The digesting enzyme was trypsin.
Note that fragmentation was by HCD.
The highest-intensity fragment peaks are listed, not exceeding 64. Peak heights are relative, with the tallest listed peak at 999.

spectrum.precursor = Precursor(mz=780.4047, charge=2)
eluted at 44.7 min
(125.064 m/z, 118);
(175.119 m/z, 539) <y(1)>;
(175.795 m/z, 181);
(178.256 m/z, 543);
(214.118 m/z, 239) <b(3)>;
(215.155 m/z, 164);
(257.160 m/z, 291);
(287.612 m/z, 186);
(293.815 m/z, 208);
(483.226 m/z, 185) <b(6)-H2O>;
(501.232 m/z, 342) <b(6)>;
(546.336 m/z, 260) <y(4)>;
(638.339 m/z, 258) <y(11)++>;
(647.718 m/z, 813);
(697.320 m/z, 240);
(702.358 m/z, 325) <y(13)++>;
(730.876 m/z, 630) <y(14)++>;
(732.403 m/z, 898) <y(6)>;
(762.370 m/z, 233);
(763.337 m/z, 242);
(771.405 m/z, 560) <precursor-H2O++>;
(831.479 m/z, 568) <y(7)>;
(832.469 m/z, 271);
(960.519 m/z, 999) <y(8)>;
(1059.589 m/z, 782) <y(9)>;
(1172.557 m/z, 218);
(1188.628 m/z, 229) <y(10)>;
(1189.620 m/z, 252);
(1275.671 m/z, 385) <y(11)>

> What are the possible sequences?
VGGASEVEVGEKKDR [99%]

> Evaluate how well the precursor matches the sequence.
The theoretical m/z is 780.4048, which gives an error of -0.2 ppm.

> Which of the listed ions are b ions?
b3 and b6.